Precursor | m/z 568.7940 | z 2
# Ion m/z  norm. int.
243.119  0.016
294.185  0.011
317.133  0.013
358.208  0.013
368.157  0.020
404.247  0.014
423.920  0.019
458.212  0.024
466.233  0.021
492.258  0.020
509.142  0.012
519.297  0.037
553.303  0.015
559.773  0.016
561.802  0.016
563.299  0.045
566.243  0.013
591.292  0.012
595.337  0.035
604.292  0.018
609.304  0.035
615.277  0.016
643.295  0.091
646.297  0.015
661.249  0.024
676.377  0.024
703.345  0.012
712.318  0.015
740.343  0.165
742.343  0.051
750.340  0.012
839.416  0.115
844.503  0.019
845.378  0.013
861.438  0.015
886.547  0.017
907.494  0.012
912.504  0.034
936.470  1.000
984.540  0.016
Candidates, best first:
#1 SIPVMEWFK, confident
Modifications: none
Elemental formula: C55H81N11O13S
Cleavages seen: 5 of 8
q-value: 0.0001
Order not fixed by the main ion series: S1-I2, E6-W7, F8-K9
Ion assignments: y7+ at 936.470, y5+ at 740.343, y6+ at 839.416, internal-PVMEW at 643.295, y4+ at 609.304, y4-H2O+ at 591.292, y2+ at 294.185

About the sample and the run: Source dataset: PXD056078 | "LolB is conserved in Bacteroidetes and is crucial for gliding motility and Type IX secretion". Sample from Flavobacterium johnsoniae. Digestion: trypsin. Mass spectrometer used: timsTOF Pro.